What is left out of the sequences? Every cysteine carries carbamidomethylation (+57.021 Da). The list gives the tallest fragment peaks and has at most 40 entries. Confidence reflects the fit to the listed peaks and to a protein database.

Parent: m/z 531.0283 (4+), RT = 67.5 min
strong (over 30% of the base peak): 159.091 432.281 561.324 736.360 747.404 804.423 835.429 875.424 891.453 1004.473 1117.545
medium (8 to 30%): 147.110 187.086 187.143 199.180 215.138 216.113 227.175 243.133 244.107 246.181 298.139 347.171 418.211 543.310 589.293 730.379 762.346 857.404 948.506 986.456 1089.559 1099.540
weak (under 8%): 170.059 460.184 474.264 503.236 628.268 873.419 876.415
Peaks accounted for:
246.181  y2
432.281  y4
561.324  y5
747.404  y6
804.423  y7
891.453  y8
762.346  b6
875.424  b7
1004.473  b8
1117.545  b9
543.310  y5-H2O
730.379  y6-NH3
986.456  b8-H2O
1099.540  b9-H2O
1089.559  a9
187.143  int(TL-CO)
199.180  int(LL-CO)
215.138  int(TL)
216.113  int(GW-CO)
227.175  int(LL)
243.133  int(LE)
244.107  int(GW)
460.184  int(SGWE)
159.091  imm(W)
Putative IDs:
#1 KKCDETLELLSGWESVVK: 99%
PTMs: only the fixed ones | Elemental formula: C93H153N23O31S | Calculated mass: 2120.0824 Da | Bonds covered: 10 of 17 | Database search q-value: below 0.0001 | Protein: NAD(P)-binding protein (SMACR_08709, A0A8S8ZPM6) | Protein positions: 281-298 | Organism: Sordaria macrospora | Observed mass: 2120.084 Da

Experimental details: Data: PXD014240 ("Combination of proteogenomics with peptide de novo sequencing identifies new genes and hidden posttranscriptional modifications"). Material from Sordaria macrospora was analysed. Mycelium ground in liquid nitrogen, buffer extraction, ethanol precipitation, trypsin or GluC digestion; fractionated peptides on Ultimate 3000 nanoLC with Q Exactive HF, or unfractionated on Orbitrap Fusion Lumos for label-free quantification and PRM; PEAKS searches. The digesting enzyme was trypsin.